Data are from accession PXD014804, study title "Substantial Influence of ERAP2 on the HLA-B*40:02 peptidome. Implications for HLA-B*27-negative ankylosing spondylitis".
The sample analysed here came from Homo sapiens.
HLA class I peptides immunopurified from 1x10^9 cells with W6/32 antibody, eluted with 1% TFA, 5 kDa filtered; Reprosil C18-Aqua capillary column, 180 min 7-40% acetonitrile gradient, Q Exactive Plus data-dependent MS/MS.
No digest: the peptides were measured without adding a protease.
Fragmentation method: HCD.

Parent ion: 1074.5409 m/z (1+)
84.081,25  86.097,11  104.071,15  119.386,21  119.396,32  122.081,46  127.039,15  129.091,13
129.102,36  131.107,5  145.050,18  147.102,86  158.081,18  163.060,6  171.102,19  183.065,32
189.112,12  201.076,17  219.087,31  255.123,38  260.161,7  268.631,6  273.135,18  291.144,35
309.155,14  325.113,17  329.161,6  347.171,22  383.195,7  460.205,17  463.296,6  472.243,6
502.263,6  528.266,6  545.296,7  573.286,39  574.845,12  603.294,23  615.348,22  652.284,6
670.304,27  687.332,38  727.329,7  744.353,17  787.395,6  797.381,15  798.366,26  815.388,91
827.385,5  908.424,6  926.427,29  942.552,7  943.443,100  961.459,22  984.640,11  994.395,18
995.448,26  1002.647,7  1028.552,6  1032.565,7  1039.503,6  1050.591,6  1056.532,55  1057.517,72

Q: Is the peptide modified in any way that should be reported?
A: None.

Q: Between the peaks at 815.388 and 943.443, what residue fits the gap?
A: A residue mass of 128.059, that of glutamine (Q), matches the observed gap of 128.055.

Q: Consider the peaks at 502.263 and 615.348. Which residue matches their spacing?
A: The difference is 113.085, which corresponds to leucine or isoleucine (L/I), residue mass 113.084.

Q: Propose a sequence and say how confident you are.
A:
1. KESDLNGAQI	almost certain, 99%

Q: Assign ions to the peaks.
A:
  943.443 b9
  815.388 b8
  1057.517 prec-NH3
  1056.532 prec-H2O
  573.286 b5
  687.332 b6
  926.427 b9-NH3
  670.304 b6-NH3
  798.366 b8-NH3
  84.081 imm K-NH3
  615.348 y6
  460.205 b4
  744.353 b7
  797.381 b8-H2O
  86.097 imm L/I
  727.329 b7-NH3
  545.296 a5
  260.161 y2
  787.395 a8
  502.263 y5

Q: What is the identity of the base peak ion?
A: m/z 943.443: b9, the first 9 residues (KESDLNGAQ), charge 1+.

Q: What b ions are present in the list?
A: b4, b5, b6, b7, b8 and b9.